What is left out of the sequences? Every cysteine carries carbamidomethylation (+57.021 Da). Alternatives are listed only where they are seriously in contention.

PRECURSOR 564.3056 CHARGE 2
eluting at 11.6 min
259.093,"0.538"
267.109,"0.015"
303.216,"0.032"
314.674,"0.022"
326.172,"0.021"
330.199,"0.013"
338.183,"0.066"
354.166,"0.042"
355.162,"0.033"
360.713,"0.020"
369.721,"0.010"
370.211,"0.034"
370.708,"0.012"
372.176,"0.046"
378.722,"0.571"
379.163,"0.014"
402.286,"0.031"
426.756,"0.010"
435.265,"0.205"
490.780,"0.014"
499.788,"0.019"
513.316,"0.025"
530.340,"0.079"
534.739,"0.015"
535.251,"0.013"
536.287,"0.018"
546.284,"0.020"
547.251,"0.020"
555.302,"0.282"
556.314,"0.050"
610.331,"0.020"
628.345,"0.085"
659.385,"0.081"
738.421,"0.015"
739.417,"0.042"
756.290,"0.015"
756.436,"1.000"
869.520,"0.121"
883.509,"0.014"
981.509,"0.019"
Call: EELPEQVRK
Confidence: almost certain
Mods: none | Formula: C48H82N14O17 | Bond coverage: 8 of 8 | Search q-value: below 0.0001 | Source protein: Serine/threonine protein kinase (MXAN_6183, Q1CZ59) | Position in protein: 587-595 | Residues the ladder does not order: none
Assigned peaks: {"b2": 259.093, "y2": 303.216, "y5++": 330.199, "b3-H2O": 354.166, "internal PEQ": 355.162, "y6-H2O++": 369.721, "y6-NH3++": 370.211, "b3": 372.176, "y6++": 378.722, "y3": 402.286, "y7-NH3++": 426.756, "y7++": 435.265, "y8-H2O++": 490.780, "y8++": 499.788, "y4-NH3": 513.316, "y4": 530.340, "precursor-H2O++": 555.302, "internal PEQVR": 610.331, "y5": 659.385, "y6-H2O": 738.421, "y6-NH3": 739.417, "y6": 756.436, "y7": 869.520, "b8": 981.509}

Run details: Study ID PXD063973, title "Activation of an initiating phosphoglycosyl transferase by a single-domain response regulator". Species: Myxococcus xanthus DK 1622. Recorded for this sample: strain: DK1622 background; material: cells. For digestion, trypsin was used. MS/MS on Orbitrap Exploris 480, fragmentation by HCD.